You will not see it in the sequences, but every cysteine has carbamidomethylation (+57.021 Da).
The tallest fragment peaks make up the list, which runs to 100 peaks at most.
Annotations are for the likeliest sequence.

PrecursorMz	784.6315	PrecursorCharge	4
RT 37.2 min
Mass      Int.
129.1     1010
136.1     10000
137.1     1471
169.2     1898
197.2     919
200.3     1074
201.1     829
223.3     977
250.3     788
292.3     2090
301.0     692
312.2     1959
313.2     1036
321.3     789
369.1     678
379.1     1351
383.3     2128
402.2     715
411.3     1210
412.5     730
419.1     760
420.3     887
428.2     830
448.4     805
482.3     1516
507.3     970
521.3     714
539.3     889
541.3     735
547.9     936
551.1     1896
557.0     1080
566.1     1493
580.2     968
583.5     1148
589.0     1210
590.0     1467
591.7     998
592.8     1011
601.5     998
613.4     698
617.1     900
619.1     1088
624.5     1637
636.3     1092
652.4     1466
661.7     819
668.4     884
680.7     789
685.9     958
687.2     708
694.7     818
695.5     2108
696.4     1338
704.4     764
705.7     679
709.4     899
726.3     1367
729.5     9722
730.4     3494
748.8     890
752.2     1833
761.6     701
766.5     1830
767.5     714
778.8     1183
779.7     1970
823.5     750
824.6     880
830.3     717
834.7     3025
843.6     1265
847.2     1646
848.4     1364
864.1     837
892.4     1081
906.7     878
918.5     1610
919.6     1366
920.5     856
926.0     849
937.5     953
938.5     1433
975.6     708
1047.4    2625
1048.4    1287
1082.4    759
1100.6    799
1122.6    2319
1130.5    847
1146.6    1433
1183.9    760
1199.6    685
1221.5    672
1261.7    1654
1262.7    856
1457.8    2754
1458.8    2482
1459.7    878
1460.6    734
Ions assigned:
- 136.1: immonium Y
- 729.5: y13 2+
- 1457.8: y13
- 1047.4: y9
- 1458.8: y13 M+1
- 383.3: b4
- 695.5: b8
- 169.2: b2
- 766.5: b9
- 1261.7: y11
- 624.5: b7
- 918.5: y8
- 482.3: b5
- 1146.6: y10
- 726.3: b15 2+
- 1048.4: y9 M+1
- 129.1: y1-H2O
- 937.5: b11
- 1262.7: y11 M+1
- 250.3: b3-H2O
- 823.5: b10
- 767.5: b9 M+1
Possible identities:
  APVDVAAAAGNYTSYQVPVDVEASGHYQQK (99%)
Formula: C138H207N37O47
Mass error: +0.8 ppm
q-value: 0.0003
Neutral mass: 3134.497 Da
Order not fixed by the main ion series: A1-P2, V3-D4, Y12-Y15, Q16-V17, P18-V19, A23-K30

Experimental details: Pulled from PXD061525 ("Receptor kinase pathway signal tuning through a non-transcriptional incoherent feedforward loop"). This sample is of Arabidopsis thaliana origin. Sample conditions: treatment: CLE45 peptide; material: seedlings; dose: 20 nM; time: 2 h treatment; extract: anti-GFP immunoprecipitate, MAKR5 gel band 60-100 kDa. Digestion protease: trypsin. MS used: Orbitrap Fusion. Fragment masses are of low resolution, good to about 0.5 m/z.